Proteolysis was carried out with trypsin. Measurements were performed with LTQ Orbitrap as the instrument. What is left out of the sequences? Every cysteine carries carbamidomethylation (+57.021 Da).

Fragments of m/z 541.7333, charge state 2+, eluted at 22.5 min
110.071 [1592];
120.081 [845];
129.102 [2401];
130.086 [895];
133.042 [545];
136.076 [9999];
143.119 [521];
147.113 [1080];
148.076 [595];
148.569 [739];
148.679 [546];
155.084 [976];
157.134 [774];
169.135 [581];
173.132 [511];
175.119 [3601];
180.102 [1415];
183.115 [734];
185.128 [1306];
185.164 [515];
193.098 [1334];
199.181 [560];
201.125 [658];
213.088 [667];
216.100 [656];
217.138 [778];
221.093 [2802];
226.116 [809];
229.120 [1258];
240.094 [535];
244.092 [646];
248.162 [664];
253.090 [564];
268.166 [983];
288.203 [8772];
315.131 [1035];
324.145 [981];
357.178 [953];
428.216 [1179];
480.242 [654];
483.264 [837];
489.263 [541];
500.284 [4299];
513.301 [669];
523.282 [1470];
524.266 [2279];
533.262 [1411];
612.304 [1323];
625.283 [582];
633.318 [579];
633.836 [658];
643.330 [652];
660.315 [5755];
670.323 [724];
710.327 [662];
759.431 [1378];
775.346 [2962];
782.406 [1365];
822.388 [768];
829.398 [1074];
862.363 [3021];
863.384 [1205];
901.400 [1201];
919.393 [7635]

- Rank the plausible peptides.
  YGSDCPDLR
Reliability: very high, 99%
Other possibilities: none in contention

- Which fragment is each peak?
  175.119: y1, 288.203: y2, 500.284: y4, 660.315: y5, 775.346: y6, 919.393: y8, 221.093: b2, 193.098: a2, 201.125: internal DL-CO, 213.088: internal PD, 229.120: internal DL, 133.042: imm(C(cam)), 136.076: imm(Y)